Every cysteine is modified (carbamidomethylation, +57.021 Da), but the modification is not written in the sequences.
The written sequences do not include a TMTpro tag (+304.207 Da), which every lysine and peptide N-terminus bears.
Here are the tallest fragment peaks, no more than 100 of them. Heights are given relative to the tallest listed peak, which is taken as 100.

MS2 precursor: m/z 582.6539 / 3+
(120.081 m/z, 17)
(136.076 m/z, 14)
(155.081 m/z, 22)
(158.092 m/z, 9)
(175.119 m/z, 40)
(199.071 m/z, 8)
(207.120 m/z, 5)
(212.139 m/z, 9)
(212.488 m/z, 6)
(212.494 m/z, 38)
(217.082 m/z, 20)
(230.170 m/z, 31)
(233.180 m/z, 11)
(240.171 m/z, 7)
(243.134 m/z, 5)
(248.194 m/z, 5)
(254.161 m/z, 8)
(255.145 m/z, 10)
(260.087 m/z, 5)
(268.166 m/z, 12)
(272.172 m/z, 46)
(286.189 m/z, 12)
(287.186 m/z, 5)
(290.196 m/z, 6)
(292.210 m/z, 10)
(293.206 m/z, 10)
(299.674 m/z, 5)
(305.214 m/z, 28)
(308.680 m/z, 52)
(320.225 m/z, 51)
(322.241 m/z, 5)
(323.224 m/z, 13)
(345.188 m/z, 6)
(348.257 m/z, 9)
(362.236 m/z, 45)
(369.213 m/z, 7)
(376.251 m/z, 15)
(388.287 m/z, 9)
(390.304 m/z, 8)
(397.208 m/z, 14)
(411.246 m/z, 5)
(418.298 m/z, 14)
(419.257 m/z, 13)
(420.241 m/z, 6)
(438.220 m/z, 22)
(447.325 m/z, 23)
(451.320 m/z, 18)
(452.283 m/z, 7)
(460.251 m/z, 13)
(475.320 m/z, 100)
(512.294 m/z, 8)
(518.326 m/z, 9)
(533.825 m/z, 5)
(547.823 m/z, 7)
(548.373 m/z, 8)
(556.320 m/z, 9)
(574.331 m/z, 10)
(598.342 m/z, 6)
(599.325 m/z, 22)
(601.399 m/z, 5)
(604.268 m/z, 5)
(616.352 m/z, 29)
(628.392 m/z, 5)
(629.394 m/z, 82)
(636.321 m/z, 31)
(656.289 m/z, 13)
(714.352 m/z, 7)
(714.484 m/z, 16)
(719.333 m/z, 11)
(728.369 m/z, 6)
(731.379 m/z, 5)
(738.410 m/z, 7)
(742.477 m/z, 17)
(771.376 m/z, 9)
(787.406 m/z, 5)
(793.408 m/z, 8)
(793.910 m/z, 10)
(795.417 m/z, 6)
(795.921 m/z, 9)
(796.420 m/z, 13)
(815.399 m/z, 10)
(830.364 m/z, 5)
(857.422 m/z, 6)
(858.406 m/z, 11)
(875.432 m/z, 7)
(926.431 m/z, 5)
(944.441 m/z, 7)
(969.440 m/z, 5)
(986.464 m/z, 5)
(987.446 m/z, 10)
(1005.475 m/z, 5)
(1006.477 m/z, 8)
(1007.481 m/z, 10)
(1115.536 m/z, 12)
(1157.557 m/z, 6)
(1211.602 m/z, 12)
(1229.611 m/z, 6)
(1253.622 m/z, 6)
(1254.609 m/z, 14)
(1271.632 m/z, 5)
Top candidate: GLPGLESGDSTRPR
Certainty: 0.99
Close rivals: -
Modifications: only the fixed ones | Theoretical neutral mass: 1744.9393 Da | Intensity explained: 57% | Backbone bonds with an ion: 9 of 13 | Protein match: RING finger protein 112 (Rnf112, O70418) | Residues: 192-205 | Taxon: Rattus norvegicus
Peak labels:
  155.081 int PG
  158.092 y1-NH3+
  175.119 y1+
  199.071 int ES-H2O
  217.082 int ES
  243.134 int LE
  254.161 y2-H2O+
  255.145 y2-NH3+
  260.087 int SGD
  268.166 int LPG
  272.172 y2+
  299.674 y5-H2O++
  305.214 whole tag
  308.680 y5++
  345.188 int STR
  362.236 b1+
  397.208 int PGLE
  411.246 y3-NH3+
  438.220 y8++
  447.325 a2+
  475.320 b2+
  512.294 y4-NH3+
  598.342 y5-H2O+
  599.325 y5-NH3+
  601.399 a4+
  616.352 y5+
  629.394 b4+
  636.321 y12++
  714.352 y6-NH3+
  714.484 a5+
  731.379 y6+
  742.477 b5+
  771.376 y7-NH3+
  857.422 y8-H2O+
  858.406 y8-NH3+
  875.432 y8+
  986.464 y9-H2O+
  987.446 y9-NH3+
  1157.557 y11-NH3+
  1253.622 y12-H2O+
  1254.609 y12-NH3+
  1271.632 y12+

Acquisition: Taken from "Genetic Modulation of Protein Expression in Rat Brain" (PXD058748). The sample is from Rattus norvegicus. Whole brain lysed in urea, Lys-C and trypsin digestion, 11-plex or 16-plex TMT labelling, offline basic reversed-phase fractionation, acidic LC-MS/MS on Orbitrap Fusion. Sample details: material: whole brain. Digestion was done with trypsin. Instrument: Orbitrap Fusion (fragmentation by HCD).